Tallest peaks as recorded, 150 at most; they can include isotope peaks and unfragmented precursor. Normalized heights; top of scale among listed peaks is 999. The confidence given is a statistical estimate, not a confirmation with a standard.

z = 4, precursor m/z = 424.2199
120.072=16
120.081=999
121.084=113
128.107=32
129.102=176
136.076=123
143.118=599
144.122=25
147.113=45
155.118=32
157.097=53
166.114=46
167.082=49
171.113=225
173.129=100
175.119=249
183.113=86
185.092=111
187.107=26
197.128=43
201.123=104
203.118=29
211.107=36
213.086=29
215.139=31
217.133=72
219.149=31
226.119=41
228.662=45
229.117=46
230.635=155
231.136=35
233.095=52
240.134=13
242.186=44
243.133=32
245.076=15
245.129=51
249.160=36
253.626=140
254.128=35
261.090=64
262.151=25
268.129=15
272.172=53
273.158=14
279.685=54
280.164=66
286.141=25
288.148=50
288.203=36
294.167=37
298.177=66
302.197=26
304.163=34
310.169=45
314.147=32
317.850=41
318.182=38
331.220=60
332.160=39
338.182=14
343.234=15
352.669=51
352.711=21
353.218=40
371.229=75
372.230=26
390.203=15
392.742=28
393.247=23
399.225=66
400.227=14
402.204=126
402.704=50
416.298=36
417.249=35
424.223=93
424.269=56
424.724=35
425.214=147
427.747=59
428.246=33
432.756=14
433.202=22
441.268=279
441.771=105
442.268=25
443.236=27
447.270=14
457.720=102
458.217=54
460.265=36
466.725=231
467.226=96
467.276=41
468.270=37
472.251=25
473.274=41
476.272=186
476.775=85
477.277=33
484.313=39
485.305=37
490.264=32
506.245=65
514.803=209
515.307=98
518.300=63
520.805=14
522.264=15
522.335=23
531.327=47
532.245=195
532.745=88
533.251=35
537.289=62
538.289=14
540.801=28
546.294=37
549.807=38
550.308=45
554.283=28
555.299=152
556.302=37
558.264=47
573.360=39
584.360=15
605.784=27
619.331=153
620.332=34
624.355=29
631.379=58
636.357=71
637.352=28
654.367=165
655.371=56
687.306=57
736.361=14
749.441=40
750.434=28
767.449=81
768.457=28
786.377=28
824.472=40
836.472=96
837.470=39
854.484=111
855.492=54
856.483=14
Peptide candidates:
1. LKEIFMQ(+0.98)VEDERR - 0.99
Modified residues: deamidation on Q7 | Explained intensity: 33% | Cleavages seen: 11 of 12 | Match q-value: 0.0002 | Protein match: Myosin-10 (Myh10, Q61879) | Neutral mass: 1692.850 Da | Stretches of unproven order: L1-K2
Marked peaks: 120.08 is imm(F) | 121.08 is imm(F) 13C | 166.11 is y2^2+ | 175.12 is y1 | 230.64 is y3^2+ | 231.14 is y3^2+ 13C | 242.19 is b2 | 288.15 is y4^2+ | 331.22 is y2 | 343.23 is a3 | 352.67 is y5^2+ | 353.22 is b3-H2O | 371.23 is b3 | 372.23 is b3 13C | 390.20 is int(EIF) | 402.20 is y6^2+ | 402.70 is y6^2+ 13C | 424.22 is prec^4+ | 443.24 is y3-NH3 | 457.72 is y7-H2O^2+ | 458.22 is y7-H2O^2+ 13C | 460.27 is y3 | 466.73 is y7^2+ | 467.23 is y7^2+ 13C | 484.31 is b4 | 518.30 is int(KEIF) | 532.25 is y8^2+ | 532.75 is y8^2+ 13C | 533.25 is y8^2+ 13C2 | 558.26 is y4-NH3 | 605.78 is y9^2+ | 631.38 is b5 | 687.31 is y5-NH3 | 786.38 is y6-NH3

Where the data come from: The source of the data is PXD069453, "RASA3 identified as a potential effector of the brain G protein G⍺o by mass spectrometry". The sample was obtained from Mus musculus. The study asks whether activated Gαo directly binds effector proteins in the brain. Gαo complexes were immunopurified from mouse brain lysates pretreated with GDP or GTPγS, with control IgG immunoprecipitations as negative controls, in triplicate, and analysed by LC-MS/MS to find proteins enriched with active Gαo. Enzymatic digestion was performed using trypsin. Spectra were acquired by HCD fragmentation; the instrument was Q Exactive Plus.